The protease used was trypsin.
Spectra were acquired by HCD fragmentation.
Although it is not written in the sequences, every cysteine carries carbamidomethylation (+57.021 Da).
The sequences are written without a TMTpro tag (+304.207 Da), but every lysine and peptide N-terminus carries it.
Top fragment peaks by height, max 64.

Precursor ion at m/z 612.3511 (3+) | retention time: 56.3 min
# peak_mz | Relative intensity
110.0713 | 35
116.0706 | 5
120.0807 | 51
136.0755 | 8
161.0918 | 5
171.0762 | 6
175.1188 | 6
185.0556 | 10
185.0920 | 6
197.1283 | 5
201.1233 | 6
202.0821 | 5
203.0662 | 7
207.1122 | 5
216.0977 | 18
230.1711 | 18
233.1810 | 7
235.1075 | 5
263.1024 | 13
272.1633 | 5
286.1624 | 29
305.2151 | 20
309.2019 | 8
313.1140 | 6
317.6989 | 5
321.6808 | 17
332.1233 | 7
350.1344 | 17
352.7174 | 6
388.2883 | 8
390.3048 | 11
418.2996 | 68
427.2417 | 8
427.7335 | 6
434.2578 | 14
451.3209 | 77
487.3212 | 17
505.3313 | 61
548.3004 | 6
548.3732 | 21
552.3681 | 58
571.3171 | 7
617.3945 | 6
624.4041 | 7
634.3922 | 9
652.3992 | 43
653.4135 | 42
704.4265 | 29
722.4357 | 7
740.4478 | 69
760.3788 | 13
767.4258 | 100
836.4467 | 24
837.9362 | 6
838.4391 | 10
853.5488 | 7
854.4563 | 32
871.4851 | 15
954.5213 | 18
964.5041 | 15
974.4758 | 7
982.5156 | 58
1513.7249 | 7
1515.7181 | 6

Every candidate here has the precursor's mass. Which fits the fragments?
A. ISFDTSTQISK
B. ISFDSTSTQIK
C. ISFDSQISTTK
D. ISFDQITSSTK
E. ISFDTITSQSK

Candidate C. Matched b and y ions per candidate: 5 for A, 6 for B, 10 for C, 6 for D and 5 for E.

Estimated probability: 99%
Assignments:
mz,ion
767.4258,b(4)
451.3209,y(1)
740.4478,y(4)
418.2996,b(1)
505.3313,b(2)
552.3681,y(2)
982.5156,b(6)
120.0807,imm(F)
652.3992,b(3)
653.4135,y(3)
854.4563,b(5)
836.4467,b(5)-H2O
305.2151,intact tag
216.0977,SQ internal
954.5213,a(6)
350.1344,SFD internal
487.3212,b(2)-H2O
964.5041,b(6)-H2O
263.1024,FD internal
390.3048,a(1)
185.0556,DS-H2O internal
634.3922,b(3)-H2O
332.1233,SFD-H2O internal
203.0662,DS internal
722.4357,y(4)-H2O
624.4041,a(3)
201.1233,IS internal
235.1075,SF internal
207.1122,SF-CO internal